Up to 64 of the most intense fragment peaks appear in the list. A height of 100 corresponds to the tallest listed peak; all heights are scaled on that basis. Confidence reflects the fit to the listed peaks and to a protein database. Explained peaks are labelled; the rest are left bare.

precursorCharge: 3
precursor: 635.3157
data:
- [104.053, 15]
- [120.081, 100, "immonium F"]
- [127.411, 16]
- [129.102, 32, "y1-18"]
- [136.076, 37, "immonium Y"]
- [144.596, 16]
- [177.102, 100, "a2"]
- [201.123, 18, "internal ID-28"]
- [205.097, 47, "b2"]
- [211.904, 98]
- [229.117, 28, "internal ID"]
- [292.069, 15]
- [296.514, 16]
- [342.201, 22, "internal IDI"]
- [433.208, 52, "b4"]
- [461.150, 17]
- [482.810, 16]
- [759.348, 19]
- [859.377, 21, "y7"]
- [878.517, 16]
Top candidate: GFIDIILTGDTFDDAYK
Confidence in the match: possible
Competing matches: none
Precursor neutral mass: 1902.925 Da

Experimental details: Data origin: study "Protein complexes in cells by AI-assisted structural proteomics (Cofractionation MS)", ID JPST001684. Species: Bacillus subtilis subsp. subtilis str. 168. Conditions of this sample: strain: 168. Digestion of the proteins employed trypsin. Acquisition was done on Q Exactive.